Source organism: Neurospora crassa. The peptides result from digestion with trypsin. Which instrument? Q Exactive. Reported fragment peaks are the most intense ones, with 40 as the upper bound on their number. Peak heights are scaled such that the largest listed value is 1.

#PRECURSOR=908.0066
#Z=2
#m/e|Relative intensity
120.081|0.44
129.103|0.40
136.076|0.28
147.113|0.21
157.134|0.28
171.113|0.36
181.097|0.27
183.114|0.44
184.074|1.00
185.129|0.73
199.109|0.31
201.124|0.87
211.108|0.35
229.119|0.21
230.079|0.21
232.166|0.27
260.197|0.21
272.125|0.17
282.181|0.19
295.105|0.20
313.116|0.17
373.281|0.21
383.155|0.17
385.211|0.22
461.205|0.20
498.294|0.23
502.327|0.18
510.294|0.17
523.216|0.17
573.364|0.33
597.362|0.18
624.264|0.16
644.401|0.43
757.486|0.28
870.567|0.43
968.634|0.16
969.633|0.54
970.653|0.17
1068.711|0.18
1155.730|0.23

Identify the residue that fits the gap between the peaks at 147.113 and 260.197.
A difference of 113.084 is observed; it matches leucine or isoleucine (L/I), residue mass 113.084.

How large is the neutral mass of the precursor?
Computed: 1813.999 Da. Method: (m/z − 1.00728) × 2.

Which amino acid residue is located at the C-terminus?
It is lysine (K).

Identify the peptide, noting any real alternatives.
EVGDGTTSVVLIAAELLK (99%)

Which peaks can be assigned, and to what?
201.124 (a_2) | 969.633 (y_9) | 644.401 (y_6) | 870.567 (y_8) | 129.103 (y_1-H2O) | 211.108 (b_2-H2O) | 573.364 (y_5) | 757.486 (y_7) | 1155.730 (y_11) | 385.211 (IAAE internal) | 373.281 (y_3) | 147.113 (y_1) | 230.079 (GDG internal) | 260.197 (y_2) | 229.119 (b_2) | 1068.711 (y_10) | 502.327 (y_4) | 383.155 (b_4-H2O) | 272.125 (VGD internal)

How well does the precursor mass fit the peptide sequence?
From the calculated m/z, 908.0091, an error of -2.8 ppm follows.